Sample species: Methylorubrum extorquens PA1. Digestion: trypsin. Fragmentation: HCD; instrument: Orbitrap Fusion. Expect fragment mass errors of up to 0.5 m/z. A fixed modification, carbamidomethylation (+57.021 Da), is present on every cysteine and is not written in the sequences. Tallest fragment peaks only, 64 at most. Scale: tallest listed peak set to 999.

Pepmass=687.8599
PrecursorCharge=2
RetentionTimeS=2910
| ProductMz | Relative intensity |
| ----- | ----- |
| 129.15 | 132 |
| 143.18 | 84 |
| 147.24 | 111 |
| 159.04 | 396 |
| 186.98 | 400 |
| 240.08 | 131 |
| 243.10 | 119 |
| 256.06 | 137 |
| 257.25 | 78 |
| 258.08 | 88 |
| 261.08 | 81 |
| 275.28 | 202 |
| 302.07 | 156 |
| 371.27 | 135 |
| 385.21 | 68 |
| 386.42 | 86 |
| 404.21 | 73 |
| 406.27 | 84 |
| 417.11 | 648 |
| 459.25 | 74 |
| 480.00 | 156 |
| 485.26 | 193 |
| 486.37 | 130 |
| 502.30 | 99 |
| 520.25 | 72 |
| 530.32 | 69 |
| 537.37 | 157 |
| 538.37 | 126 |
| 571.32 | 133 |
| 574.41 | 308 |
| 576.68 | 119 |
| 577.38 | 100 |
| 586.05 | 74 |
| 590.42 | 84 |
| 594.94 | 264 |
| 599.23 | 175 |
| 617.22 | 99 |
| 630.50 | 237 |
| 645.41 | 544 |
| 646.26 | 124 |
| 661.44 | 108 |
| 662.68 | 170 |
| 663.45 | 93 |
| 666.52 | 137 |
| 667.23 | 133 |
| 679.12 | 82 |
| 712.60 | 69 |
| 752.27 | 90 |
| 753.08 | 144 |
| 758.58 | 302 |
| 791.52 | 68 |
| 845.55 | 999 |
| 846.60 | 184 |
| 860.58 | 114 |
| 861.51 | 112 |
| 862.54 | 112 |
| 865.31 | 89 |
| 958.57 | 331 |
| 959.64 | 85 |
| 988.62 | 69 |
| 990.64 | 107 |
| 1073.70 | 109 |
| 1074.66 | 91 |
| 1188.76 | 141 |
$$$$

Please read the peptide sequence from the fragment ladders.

With m/z 687.8599 and charge 2+, the precursor has a neutral mass of 1373.705 Da.

y ladder, starting at 19.018 for water plus a proton, read from the C-terminus:
y1 147.24: +128.22 = K/Q
y2 275.28: +128.04 = K/Q
y3 404.21: +128.93 = E
y5 574.41: +170.20 = a gap that could be A + V, or G + L/I
y6 645.41: +71.00 = A
y7 758.58: +113.17 = L/I
y8 845.55: +86.97 = S
y9 958.57: +113.02 = L/I
y10 1073.70: +115.13 = D
y11 1188.76: +115.06 = D
Intact peptide (MH+) less the final y ion: 185.95 = a gap that could be W, or A + D, or E + G, or S + V

In the b series, reading runs from the N-terminus and begins at a proton (1.007):
b? 186.98: +185.97 = a gap that could be W, or A + D, or E + G, or S + V
b? 302.07: +115.09 = D
b? 417.11: +115.04 = D
b? 530.32: +113.21 = L/I
b? 617.22: +86.90 = S

These singly charged ions give only part of the sequence: {185.97}DDLSLA{170.20}E(K/Q)(K/Q). Read L as L or I.

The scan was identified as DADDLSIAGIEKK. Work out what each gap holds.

DA weighs 186.064, for the gap of 185.97.
GI weighs 170.106, for the gap of 170.20.
Calculated mass 1373.704 Da; observed 1373.705 Da.

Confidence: 99%
Peak identities:
- y1, 147.24
- y2, 275.28
- y3, 404.21
- y5, 574.41
- y6, 645.41
- y7, 758.58
- y8, 845.55
- y9, 958.57
- y9++, 480.00
- y10, 1073.70
- y10++, 537.37
- y11, 1188.76
- y11++, 594.94
- y12++, 630.50
- b2, 186.98
- b3, 302.07
- b4, 417.11
- b5, 530.32
- b6, 617.22
- y1-H2O, 129.15
- y11-H2O++, 586.05
- b6-H2O, 599.23
- a2, 159.04
- a5, 502.30
- parent-H2O++, 679.12
- y6 M+1, 646.26
- y8 M+1, 846.60
- y9 M+1, 959.64
- y10 M+1, 1074.66